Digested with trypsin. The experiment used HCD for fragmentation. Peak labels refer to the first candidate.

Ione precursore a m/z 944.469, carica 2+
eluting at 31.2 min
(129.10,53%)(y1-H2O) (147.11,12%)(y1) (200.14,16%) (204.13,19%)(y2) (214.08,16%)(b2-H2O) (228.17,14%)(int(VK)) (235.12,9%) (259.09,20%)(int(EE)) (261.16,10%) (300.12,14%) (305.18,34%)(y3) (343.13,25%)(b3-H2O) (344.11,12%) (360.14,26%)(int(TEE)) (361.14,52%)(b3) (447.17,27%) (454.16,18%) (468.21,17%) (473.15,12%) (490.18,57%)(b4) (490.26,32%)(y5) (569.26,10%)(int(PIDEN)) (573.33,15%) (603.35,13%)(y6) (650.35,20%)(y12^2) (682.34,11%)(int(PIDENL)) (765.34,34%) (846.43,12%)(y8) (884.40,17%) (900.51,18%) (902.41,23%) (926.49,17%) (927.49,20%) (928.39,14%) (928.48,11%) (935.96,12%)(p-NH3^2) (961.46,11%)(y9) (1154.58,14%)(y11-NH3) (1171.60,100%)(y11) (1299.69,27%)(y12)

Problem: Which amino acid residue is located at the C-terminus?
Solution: Lysine (K).

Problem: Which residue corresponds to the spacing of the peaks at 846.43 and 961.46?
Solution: That is a gap of 115.03, so it matches aspartate (D) (residue mass 115.03).

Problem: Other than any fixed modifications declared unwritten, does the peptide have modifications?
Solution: Reportable modification: yes; carbamylation on the N-terminus.

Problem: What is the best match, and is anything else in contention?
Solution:
1. [Carbamyl]-STEEVKPIDENLGQTGK (high, 99%)

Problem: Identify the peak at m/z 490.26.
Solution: The ion y5 gives the peak at m/z 490.26; it corresponds to the last 5 residues (GQTGK), charge 1+.

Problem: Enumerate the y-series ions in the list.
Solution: y1, y2, y3, y5, y6, y8, y9, y11 and y12.

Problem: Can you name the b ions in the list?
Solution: b3 and b4.

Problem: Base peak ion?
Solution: The ion y11 accounts for m/z 1171.60: the last 11 residues (PIDENLGQTGK), charge 1+.